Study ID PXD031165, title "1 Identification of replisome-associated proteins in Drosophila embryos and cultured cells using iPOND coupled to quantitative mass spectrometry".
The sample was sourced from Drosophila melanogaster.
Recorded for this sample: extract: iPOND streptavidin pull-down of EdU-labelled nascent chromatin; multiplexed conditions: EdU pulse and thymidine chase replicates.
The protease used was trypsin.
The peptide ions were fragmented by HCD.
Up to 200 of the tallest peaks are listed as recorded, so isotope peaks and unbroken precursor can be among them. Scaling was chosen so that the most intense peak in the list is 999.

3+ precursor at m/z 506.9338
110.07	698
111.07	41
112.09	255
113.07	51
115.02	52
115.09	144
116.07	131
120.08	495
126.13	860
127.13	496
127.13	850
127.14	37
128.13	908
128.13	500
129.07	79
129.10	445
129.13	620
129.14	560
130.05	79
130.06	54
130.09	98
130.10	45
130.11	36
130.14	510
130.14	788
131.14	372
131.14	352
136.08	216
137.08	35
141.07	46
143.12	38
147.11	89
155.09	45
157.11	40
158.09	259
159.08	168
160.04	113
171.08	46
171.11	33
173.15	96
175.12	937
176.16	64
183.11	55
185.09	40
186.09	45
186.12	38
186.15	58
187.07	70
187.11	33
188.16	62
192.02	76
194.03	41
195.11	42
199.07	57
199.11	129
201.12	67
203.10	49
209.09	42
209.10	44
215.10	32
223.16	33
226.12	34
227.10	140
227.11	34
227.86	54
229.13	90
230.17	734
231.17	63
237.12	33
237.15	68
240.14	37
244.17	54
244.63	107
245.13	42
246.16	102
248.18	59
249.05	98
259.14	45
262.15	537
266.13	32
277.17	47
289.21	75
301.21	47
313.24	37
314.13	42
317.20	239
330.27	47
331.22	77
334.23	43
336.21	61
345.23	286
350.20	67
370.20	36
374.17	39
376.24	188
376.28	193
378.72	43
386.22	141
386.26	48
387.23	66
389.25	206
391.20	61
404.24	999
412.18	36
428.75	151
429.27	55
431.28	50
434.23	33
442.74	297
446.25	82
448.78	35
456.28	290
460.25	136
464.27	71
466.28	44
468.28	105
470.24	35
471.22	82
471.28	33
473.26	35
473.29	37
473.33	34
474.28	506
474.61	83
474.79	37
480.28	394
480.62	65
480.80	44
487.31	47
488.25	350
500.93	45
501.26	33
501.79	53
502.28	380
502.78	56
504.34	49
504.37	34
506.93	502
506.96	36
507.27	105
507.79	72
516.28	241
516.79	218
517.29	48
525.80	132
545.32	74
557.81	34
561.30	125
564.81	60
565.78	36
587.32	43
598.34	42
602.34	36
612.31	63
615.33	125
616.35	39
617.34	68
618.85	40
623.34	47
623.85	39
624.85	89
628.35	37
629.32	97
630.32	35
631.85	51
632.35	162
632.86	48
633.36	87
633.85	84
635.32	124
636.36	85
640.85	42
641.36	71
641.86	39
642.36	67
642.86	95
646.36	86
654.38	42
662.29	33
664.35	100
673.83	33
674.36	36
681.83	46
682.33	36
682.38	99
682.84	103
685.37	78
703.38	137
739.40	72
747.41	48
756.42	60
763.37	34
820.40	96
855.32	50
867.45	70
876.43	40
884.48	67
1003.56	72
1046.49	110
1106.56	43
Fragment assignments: y1+ +R = 175.12, y2+ +S = 262.15, y3+ +E = 391.20, y4+ +P = 488.25, y4++ = 244.63, y5+ +F = 635.32, y6+ +Q = 763.37, y7+ +G = 820.40, y9+ +PE = 1046.49, b1+ +(tmt)-S = 317.20, b4++ +RPE = 350.20, b5+ +G = 756.42, b5++ = 378.72, b6+ +Q = 884.48, b6++ = 442.74, b7++ +F = 516.28, b8++ +P = 564.81, b9++ +E = 629.32, y1-H2O+ = 157.11, y1-NH3+ = 158.09, y2-NH3+ = 245.13, y3-NH3+ = 374.17, y4-H2O+ = 470.24, y4-NH3+ = 471.22, b2-NH3+ = 456.28, b3-NH3++ = 277.17, b5-NH3+ = 739.40, b5-NH3++ = 370.20, b6-NH3+ = 867.45, b6-NH3++ = 434.23, a1+ = 289.21, prec-H2O+++ = 500.93, prec-NH3+++ = 501.26, prec+++ = 506.93, PES internal = 314.13, PEGQ internal = 412.18, immonium R-NH3 = 112.09, immonium F = 120.08, whole tag = 230.17, tag reporter = 126.13, tag reporter = 127.13, tag reporter = 127.13, tag reporter = 127.14, tag reporter = 128.13, tag reporter = 128.13, tag reporter = 129.13, tag reporter = 129.14, tag reporter = 130.14, tag reporter = 130.14, tag reporter = 131.14, tag reporter = 131.14, whole tag isotope = 231.17, prec+++ isotope = 507.27
Proposed sequence: (tmt)-SRPEGQFPESR
P(correct): 99%
Not ruled out: none in contention
Formula: C62[13C]4H104N19[15N]O21; Calculated mass: 1517.7789 Da; Precursor error: +0.4 ppm; Intensity explained: 51%; Bond coverage: 9 of 10; From protein: Fidgetin-like protein 1 (Fign, Q9VQN8); Protein positions: 121-131; Measured neutral mass: 1517.780 Da; Order not shown by the fragments: P3-E4